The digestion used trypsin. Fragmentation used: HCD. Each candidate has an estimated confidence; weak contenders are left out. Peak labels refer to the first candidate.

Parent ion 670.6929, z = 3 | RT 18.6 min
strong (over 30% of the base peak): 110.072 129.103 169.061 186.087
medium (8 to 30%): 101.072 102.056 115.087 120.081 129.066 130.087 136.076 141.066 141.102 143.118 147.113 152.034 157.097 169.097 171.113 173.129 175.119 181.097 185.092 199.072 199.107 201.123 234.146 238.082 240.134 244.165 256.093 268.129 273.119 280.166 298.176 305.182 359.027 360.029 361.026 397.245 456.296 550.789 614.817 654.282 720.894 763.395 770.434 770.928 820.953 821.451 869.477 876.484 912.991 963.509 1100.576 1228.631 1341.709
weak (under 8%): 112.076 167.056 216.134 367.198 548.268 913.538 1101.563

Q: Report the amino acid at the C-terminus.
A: Lysine, i.e. K.

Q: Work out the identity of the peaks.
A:
y1-H2O	129.10
b2	186.09
b2-NH3	169.06
immonium H	110.07
y9	963.51
y1	147.11
GA internal	129.07
y14++	720.89
y1-NH3	130.09
PT-H2O internal	181.10
b3	273.12
y17++	869.48
y12	1228.63
LG internal	171.11
b9-H2O	821.45
PT internal	199.11
PTV-H2O internal	280.17
y16++	820.95
y12++	614.82
PTV internal	298.18
immonium Q	101.07
SP-CO internal	157.10
y7	763.40
y10	1100.58
b3-NH3	256.09
y3	305.18
y2	234.15
SP internal	185.09
TV-CO internal	173.13
y13	1341.71
y8	876.48
y15++	770.43
immonium E	102.06
y18++	912.99
PTVV internal	397.25
y10++	550.79
TV internal	201.12
LG-CO internal	143.12
y5	548.27
y2-H2O	216.13

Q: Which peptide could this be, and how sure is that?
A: GQSPTVVLGAHSLSKNEASK 99%

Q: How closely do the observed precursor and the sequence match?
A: The theoretical m/z is 670.6920, which gives an error of +1.3 ppm.

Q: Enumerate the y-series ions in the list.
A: y1, y2, y3, y5, y7, y8, y9, y10, y12, y13, y14, y15, y16, y17 and y18.